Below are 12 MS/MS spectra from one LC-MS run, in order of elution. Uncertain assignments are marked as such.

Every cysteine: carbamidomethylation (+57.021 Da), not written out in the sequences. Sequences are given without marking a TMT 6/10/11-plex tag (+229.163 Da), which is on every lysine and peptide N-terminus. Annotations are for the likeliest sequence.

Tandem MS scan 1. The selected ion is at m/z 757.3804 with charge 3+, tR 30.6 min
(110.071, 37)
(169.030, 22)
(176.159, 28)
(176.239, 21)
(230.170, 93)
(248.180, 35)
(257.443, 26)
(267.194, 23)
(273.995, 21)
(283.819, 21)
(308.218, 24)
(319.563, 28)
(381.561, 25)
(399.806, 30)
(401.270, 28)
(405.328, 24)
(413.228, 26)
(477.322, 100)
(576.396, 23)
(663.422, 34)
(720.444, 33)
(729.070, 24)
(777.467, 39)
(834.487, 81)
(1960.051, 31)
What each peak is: {"y2 +TK": 477.322, "y3 +V": 576.396, "y4 +S": 663.422, "y5 +G": 720.444, "y6 +G": 777.467, "y7 +G": 834.487, "b6^2+": 413.228, "Imm-H": 110.071, "intact tag": 230.170}
Candidate sequences:
  GRASSHS[Phospho]SQTQGGGSVTK (35%)
  GRASSHSS[Phospho]QTQGGGSVTK (35%)
  GRASSHSSQT[Phospho]QGGGSVTK (15%)
  another sequence or form (15%)
The doubt is over which residue is modified.

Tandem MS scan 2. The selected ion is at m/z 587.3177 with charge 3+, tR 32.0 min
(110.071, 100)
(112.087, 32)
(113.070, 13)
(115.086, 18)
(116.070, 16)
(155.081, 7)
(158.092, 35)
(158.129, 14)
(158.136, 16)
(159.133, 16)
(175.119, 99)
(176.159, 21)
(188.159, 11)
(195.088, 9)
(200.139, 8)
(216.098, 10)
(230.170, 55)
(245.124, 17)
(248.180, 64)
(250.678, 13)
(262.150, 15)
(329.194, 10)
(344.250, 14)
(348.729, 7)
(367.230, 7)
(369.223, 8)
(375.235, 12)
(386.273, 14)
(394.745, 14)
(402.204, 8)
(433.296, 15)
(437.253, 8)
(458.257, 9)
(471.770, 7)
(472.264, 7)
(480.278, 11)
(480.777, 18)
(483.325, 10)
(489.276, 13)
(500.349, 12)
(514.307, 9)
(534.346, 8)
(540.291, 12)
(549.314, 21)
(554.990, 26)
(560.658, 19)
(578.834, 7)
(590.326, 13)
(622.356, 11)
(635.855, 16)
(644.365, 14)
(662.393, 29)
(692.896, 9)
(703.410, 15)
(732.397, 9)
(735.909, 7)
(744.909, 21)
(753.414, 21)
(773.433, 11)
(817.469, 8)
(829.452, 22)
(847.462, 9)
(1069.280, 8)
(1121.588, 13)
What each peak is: {"y1 +R": 175.119, "y2 +S": 262.150, "y3 +I": 375.235, "y4 +N": 489.276, "y5 +T": 590.326, "y6 +L": 703.410, "b1 +R": 386.273, "b4^2+ +RPG": 348.729, "y1-NH3": 158.092, "y2-NH3": 245.124, "y8-H3PO4": 829.452, "b6-NH3^2+": 437.253, "b7-H3PO4^2+": 480.278, "b10-H3PO4^2+": 644.365, "Imm-H": 110.071, "Imm-R-NH3": 112.087, "intact tag": 230.170}
Candidate sequences:
  RRPGHGS[Phospho]LTNISR (90%)
Mods: phosphorylation on S7

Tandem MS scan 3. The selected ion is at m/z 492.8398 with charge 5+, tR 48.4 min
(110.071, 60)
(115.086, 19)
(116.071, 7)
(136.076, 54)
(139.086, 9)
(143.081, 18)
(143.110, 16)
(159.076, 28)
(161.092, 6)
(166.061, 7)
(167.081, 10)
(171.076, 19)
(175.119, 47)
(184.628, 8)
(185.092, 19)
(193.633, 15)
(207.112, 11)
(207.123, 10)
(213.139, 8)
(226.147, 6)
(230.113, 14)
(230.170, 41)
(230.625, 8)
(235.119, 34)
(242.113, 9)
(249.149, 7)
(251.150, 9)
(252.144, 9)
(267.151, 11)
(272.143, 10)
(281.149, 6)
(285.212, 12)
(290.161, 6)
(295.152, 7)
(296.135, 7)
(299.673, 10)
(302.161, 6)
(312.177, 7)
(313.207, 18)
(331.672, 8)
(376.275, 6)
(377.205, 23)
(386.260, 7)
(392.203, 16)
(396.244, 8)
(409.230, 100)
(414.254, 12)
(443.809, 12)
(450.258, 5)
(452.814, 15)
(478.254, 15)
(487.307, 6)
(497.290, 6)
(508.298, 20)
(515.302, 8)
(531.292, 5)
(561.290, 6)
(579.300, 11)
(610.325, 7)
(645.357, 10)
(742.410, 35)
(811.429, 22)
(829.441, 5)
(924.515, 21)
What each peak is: {"y1 +R": 175.119, "y2 +H": 312.177, "y3 +P": 409.230, "y4 +V": 508.298, "y5 +H": 645.357, "y6 +P": 742.410, "b1 +M[Oxidation]": 377.205, "b2 +T": 478.254, "b3 +T": 579.300, "y2-NH3": 295.152, "y3-NH3": 392.203, "y7-H3PO4": 811.429, "y8-H3PO4": 924.515, "y9-H3PO4^2+": 531.292, "y11-H3PO4^2+": 610.325, "b2-CH4SO": 414.254, "b3-CH4SO": 515.302, "b3-H2O": 561.290, "a2": 450.258, "internal-AA-CO": 115.086, "internal-AA": 143.081, "internal-SA": 159.076, "internal-PH-CO": 207.123, "internal-SAA": 230.113, "internal-PH": 235.119, "internal-HL": 251.150, "internal-GTH": 296.135, "Imm-H": 110.071, "Imm-Y": 136.076, "intact tag": 230.170}
Candidate sequences:
  M[Oxidation]TTTSAAAYGTHLS[Phospho]PHVPHR (98%)
Mods: oxidation on M1 and phosphorylation on S14

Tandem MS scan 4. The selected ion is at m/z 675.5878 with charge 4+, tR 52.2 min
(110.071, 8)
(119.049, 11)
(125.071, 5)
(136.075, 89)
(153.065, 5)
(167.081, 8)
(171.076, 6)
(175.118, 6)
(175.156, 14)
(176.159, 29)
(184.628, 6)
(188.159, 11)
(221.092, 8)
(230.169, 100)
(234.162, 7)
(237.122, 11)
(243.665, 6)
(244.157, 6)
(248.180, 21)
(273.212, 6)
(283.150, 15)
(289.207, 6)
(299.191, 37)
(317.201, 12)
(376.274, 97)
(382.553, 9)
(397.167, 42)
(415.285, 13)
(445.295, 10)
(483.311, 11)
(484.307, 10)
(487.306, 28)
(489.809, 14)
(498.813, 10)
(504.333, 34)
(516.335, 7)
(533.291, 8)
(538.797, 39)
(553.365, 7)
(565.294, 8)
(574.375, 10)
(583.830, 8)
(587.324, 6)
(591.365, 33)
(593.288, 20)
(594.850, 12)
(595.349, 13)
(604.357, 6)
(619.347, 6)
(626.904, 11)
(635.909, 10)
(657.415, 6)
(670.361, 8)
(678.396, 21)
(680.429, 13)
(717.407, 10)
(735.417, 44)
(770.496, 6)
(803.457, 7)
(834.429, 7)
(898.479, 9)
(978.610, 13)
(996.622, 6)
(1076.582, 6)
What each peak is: {"y1 +K": 376.274, "y2 +Q": 504.333, "y3 +S": 591.365, "y4 +S": 678.396, "y5 +G": 735.417, "y6 +Y": 898.479, "b1 +S[Phospho]": 397.167, "b3 +PV": 593.288, "y2-NH3": 487.306, "y2-NH3^2+": 244.157, "y5-H2O": 717.407, "b6-H3PO4": 1076.582, "b6-H3PO4^2+": 538.797, "b7-H3PO4^2+": 587.324, "a3": 565.294, "internal-YG": 221.092, "internal-GK": 415.285, "Imm-Y": 136.075, "intact tag": 230.169}
Candidate sequences:
  S[Phospho]PVGKS[Phospho]PPSTGSTYGSSQK (90%)
Mods: phosphorylation on S1 and phosphorylation on S6

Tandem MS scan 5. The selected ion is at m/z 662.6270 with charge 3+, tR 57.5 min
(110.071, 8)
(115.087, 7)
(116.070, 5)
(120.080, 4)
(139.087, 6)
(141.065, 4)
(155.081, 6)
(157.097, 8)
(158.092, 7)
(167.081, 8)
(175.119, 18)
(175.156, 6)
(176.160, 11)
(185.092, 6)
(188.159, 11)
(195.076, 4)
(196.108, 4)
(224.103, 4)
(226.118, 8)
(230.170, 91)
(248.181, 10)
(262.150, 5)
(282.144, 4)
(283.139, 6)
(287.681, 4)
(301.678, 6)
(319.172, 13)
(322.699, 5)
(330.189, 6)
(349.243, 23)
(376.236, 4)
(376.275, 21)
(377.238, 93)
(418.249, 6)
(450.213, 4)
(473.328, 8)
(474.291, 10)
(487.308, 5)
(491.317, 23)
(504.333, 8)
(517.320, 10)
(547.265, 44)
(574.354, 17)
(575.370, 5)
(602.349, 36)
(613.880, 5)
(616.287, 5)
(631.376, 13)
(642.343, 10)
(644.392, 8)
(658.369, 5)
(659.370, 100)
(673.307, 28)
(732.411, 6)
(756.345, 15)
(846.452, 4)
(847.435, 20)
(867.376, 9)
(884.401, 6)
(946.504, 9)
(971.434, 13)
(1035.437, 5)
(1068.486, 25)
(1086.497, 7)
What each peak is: {"y1 +R": 175.119, "y2 +S": 262.150, "y3 +G": 319.172, "y4 +M": 450.213, "y5 +P": 547.265, "b1 +F": 377.238, "b2 +P": 474.291, "b3 +Q": 602.349, "b4 +G": 659.370, "y1-NH3": 158.092, "y6-H3PO4": 616.287, "y7-H3PO4": 673.307, "y10-H3PO4": 1035.437, "y15-H3PO4^2+": 756.345, "b4-NH3": 642.343, "a1": 349.243, "a3": 574.354, "a4": 631.376, "internal-GP": 155.081, "internal-PS-CO": 157.097, "internal-PS-H2O": 167.081, "internal-PS": 185.092, "internal-PQ": 226.118, "internal-PPS": 282.144, "internal-PQG": 283.139, "Imm-F": 120.080, "intact tag": 230.170}
Candidate sequences:
  FPQGPPSQM[Oxidation]GS[Phospho]PMGSR (90%)
Mods: oxidation on M9 and phosphorylation on S11

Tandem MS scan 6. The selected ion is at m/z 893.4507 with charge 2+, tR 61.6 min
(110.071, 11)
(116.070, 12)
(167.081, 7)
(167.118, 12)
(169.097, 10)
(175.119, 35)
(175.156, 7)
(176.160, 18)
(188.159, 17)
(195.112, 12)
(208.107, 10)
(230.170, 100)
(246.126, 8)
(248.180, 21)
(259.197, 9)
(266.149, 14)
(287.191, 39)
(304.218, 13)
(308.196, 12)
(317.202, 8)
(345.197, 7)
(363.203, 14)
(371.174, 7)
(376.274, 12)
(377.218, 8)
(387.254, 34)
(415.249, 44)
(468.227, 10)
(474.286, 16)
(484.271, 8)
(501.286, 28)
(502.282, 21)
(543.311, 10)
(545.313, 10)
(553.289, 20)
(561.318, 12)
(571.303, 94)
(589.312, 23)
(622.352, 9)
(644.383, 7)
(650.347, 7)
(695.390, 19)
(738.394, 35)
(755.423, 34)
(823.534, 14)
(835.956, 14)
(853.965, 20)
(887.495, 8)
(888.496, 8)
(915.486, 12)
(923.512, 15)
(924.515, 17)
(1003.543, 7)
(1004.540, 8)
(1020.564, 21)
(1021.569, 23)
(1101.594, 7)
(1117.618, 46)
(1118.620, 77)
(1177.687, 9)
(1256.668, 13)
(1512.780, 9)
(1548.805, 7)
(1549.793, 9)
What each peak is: {"y1 +R": 175.119, "y4 +ICL": 561.318, "y6 +PP": 755.423, "y8 +PA": 923.512, "y9 +P": 1020.564, "y10 +P": 1117.618, "b1 +G": 287.191, "b2 +Q": 415.249, "b3 +S": 502.282, "y6-NH3": 738.394, "y9-NH3": 1003.543, "b3-H2O": 484.271, "b4-H3PO4": 571.303, "a1": 259.197, "a2": 387.254, "a3": 474.286, "internal-PPA": 266.149, "internal-PPI": 308.196, "internal-PPPA": 363.203, "internal-PIC": 371.174, "internal-PPIC": 468.227, "intact tag": 230.170, "y8 iso1": 924.515, "y9-NH3 iso1": 1004.540, "y9 iso1": 1021.569}
Candidate sequences:
  GQSS[Phospho]PPPAPPICLR (99%)
Mods: phosphorylation on S4

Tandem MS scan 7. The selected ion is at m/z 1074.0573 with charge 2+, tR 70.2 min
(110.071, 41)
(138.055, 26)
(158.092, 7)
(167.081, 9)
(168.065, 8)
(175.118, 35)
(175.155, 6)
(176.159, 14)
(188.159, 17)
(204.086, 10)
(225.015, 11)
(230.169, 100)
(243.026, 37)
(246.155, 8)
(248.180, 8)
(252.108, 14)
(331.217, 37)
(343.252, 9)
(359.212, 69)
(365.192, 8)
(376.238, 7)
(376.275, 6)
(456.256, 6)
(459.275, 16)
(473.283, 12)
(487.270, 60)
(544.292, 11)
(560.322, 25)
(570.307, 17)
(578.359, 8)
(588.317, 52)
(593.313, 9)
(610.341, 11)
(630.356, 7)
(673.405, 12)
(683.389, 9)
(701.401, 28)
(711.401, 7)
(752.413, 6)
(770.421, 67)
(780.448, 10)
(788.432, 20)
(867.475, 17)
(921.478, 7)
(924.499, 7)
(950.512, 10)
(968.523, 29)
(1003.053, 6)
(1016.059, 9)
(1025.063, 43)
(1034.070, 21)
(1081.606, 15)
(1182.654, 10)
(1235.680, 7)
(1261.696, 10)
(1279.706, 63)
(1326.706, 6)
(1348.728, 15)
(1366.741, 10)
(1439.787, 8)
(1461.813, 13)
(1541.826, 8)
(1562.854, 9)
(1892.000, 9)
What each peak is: {"y1 +R": 175.118, "y2 +A": 246.155, "y4 +NI": 473.283, "y5 +H": 610.341, "y7 +GL": 780.448, "y8 +S": 867.475, "y9 +T": 968.523, "y10 +I": 1081.606, "y11 +T": 1182.654, "y12 +P": 1279.706, "b1 +E": 359.212, "b2 +Q": 487.270, "b3 +T": 588.317, "b4 +L": 701.401, "y1-NH3": 158.092, "y4-NH3": 456.256, "y5-NH3": 593.313, "y9-H2O": 950.512, "y12-H2O": 1261.696, "y13-H3PO4": 1348.728, "y14-H3PO4": 1461.813, "y15-H3PO4": 1562.854, "b3-H2O": 570.307, "b4-H2O": 683.389, "b5-H3PO4": 770.421, "b11-H3PO4": 1326.706, "b12-H3PO4": 1439.787, "a1": 331.217, "a2": 459.275, "a3": 560.322, "a4": 673.405, "precursor-H3PO4^2+": 1025.063, "internal-HN": 252.108, "internal-LHN": 365.192, "Imm-H": 110.071, "intact tag": 230.169}
Candidate sequences:
  EQTLS[Phospho]PTITSGLHNIAR (65%)
  EQTLSPTIT[Phospho]SGLHNIAR (20%)
  EQTLSPT[Phospho]ITSGLHNIAR (10%)
  EQTLSPTITS[Phospho]GLHNIAR (5%)
The doubt is over which residue is modified.

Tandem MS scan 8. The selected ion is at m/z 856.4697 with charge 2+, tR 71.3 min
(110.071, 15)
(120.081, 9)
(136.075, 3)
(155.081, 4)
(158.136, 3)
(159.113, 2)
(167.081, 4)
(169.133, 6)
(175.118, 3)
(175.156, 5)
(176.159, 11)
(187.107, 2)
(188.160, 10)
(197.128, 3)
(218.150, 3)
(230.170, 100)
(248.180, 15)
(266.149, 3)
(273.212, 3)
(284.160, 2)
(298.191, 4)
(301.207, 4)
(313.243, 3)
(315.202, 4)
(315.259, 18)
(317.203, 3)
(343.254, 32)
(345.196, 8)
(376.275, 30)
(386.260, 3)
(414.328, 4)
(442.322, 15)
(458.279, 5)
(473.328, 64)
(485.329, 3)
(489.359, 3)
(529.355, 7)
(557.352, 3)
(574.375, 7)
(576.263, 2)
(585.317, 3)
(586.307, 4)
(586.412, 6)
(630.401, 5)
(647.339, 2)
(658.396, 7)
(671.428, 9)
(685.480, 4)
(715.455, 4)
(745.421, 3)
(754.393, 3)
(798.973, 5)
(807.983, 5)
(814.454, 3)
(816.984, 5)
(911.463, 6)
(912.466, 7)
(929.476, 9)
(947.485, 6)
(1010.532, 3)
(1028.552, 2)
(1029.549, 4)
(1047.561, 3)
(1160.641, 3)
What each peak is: {"y1 +K": 376.275, "y2 +P": 473.328, "y3 +L": 586.412, "y4 +V": 685.480, "b1 +L": 343.254, "b2 +V": 442.322, "b3 +S": 529.355, "b4 +E": 658.396, "b6-H3PO4": 814.454, "b7-H3PO4": 929.476, "b8-H3PO4": 1028.552, "a1": 315.259, "a2": 414.328, "a4": 630.401, "intact tag": 230.170}
Candidate sequences:
  LVSESS[Phospho]DVLPK (90%)
  LVSES[Phospho]SDVLPK (10%)
The doubt is over which residue is modified.
Mods: phosphorylation on S6

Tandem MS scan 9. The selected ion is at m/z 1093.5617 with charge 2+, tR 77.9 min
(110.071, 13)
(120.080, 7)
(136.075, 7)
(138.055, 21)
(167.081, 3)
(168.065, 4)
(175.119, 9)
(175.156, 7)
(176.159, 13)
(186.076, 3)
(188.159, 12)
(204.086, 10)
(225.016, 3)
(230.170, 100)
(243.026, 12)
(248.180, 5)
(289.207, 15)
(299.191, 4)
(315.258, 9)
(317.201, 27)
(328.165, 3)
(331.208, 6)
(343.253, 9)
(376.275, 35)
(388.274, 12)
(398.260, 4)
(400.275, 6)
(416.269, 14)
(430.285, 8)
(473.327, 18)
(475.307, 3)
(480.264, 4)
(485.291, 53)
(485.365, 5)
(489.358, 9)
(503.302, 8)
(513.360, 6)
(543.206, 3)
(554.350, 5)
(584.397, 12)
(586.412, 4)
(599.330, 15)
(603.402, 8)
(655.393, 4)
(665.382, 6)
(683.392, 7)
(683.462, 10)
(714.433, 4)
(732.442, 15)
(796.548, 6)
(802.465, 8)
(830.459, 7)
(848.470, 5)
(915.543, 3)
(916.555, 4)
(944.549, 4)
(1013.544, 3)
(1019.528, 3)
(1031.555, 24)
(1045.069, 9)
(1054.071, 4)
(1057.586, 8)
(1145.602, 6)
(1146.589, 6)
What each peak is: {"y1 +K": 376.275, "y2 +L": 489.358, "y3 +N": 603.402, "y4 +E": 732.442, "y7 +PSD": 1031.555, "y8 +N": 1145.602, "b1 +S": 317.201, "b2 +V": 416.269, "b3 +S": 503.302, "y4-H2O": 714.433, "y7-H2O": 1013.544, "b2-H2O": 398.260, "b3-H2O": 485.291, "b5-H3PO4": 683.392, "b6-H3PO4": 830.459, "b8-H3PO4": 1057.586, "a1": 289.207, "a2": 388.274, "a3": 475.307, "internal-PSDEN": 543.206, "Imm-F": 120.080, "intact tag": 230.170}
Candidate sequences:
  SVSPT[Phospho]FLNPSDENLK (60%)
  SVS[Phospho]PTFLNPSDENLK (35%)
The doubt is over which residue is modified.

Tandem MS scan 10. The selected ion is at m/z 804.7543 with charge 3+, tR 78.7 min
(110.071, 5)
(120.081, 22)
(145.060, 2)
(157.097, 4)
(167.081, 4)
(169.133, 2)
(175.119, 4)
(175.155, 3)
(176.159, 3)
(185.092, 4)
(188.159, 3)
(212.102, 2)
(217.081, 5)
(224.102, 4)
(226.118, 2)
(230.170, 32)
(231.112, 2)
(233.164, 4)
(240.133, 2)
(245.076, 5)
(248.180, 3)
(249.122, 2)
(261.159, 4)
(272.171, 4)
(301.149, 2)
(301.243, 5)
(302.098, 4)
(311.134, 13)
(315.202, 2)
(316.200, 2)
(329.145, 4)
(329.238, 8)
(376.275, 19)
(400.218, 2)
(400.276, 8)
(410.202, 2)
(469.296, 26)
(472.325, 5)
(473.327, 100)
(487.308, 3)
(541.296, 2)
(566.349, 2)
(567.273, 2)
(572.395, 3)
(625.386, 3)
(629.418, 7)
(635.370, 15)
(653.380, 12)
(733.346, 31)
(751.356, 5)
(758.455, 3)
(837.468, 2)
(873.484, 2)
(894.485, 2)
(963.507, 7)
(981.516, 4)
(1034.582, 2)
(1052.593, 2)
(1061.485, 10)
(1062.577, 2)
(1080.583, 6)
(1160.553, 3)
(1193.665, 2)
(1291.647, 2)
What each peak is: {"y1 +K": 376.275, "y2 +P": 473.327, "y3 +V": 572.395, "y4 +G": 629.418, "y5 +E": 758.455, "y6 +D": 873.484, "b1 +V": 329.238, "b2 +A": 400.276, "b3 +S[Phospho]": 567.273, "b5 +PS": 751.356, "b11": 1291.647, "b3-H3PO4": 469.296, "b4-H3PO4": 566.349, "b5-H3PO4": 653.380, "b5-H2O": 733.346, "b7-H3PO4": 837.468, "b8-H3PO4": 894.485, "b9-H3PO4": 981.516, "b9-H2O": 1061.485, "b10-H3PO4": 1080.583, "b10-H2O": 1160.553, "b11-H3PO4": 1193.665, "a1": 301.243, "internal-SG": 145.060, "internal-GV": 157.097, "internal-PS-H2O": 167.081, "internal-PS": 185.092, "internal-TD": 217.081, "internal-FT-H2O": 231.112, "internal-LF-CO": 233.164, "internal-DE": 245.076, "internal-FT": 249.122, "internal-LF": 261.159, "internal-DEG": 302.098, "internal-SPSG": 329.145, "internal-PSGSVL": 541.296, "Imm-F": 120.081, "intact tag": 230.170}
Candidate sequences:
  VAS[Phospho]PSPSGSVLFTDEGVPK (98%)
Mods: phosphorylation on S3

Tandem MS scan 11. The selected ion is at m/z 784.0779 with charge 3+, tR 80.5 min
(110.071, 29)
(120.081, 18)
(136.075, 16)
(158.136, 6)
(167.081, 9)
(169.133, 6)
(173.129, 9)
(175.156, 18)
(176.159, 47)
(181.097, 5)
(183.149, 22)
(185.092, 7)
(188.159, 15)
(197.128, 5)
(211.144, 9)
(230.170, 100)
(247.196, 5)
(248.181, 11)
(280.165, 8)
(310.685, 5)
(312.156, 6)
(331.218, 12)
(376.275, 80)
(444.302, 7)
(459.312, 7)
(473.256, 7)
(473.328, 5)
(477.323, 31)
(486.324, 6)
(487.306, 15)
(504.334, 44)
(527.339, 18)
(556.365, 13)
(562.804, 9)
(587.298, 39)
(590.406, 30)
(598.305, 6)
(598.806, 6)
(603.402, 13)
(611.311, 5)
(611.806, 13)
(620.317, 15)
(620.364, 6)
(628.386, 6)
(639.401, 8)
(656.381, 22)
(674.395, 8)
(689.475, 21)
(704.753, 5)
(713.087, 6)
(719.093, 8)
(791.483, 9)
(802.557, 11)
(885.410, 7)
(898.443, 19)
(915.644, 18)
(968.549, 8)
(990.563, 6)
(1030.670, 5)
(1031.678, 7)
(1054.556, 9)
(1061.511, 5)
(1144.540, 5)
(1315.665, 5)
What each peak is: {"y1 +K": 376.275, "y2 +T": 477.323, "y3 +L": 590.406, "y4 +V": 689.475, "y5 +I": 802.557, "y6 +I": 915.644, "y7 +D": 1030.670, "y2-H2O": 459.312, "intact tag": 230.170, "y7 iso1": 1031.678}
Candidate sequences:
  S[Phospho]TS[Phospho]RDRLDDIIVLTK (40%)
  S[Phospho]T[Phospho]SRDRLDDIIVLTK (35%)
  ST[Phospho]S[Phospho]RDRLDDIIVLTK (25%)
The doubt is over which residue is modified.

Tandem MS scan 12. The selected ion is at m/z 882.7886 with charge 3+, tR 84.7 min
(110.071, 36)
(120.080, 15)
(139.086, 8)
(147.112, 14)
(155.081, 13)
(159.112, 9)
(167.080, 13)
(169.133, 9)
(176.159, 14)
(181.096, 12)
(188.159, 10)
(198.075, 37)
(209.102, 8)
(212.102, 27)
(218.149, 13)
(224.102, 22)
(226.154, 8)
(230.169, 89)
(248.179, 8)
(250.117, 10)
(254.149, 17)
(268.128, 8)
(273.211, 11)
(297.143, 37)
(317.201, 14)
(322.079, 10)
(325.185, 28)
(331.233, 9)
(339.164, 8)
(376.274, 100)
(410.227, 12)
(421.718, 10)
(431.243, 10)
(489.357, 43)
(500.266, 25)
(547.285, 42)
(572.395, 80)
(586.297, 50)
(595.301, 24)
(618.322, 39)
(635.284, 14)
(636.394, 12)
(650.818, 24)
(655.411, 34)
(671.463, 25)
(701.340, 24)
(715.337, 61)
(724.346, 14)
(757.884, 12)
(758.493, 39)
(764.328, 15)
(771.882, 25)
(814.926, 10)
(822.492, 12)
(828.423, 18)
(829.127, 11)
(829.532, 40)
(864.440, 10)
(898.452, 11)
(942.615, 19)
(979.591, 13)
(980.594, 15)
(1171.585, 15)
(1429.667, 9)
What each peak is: {"y1 +K": 376.274, "y2 +I": 489.357, "y3 +M[Oxidation]": 636.394, "y5 +SV": 822.492, "b1 +S": 317.201, "b2 +N": 431.243, "b9^2+": 635.284, "b11^2+ +EE": 764.328, "y3-CH4SO": 572.395, "y4-CH4SO": 671.463, "y5-CH4SO": 758.493, "y6-CH4SO": 829.532, "y7-CH4SO": 942.615, "b3-H3PO4": 500.266, "b6-H3PO4^2+": 421.718, "b9-H3PO4": 1171.585, "b9-H3PO4^2+": 586.297, "b10-H3PO4^2+": 650.818, "b11-H3PO4": 1429.667, "b11-H3PO4^2+": 715.337, "b12-H3PO4^2+": 771.882, "b13-H3PO4^2+": 828.423, "intact tag": 230.169}
Candidate sequences:
  SNS[Phospho]GRELTDEEILASVM[Oxidation]IK (95%)
Mods: phosphorylation on S3 and oxidation on M17

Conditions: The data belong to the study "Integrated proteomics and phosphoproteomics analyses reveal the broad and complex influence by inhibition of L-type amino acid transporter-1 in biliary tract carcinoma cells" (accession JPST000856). Biological source: Homo sapiens. Experimental condition: strain: KKU-100; material: biliary tract cancer cells; extract: IMAC phosphopeptide enrichment. For digestion, trypsin was used. The mass spectrometer used for acquisition was Q Exactive.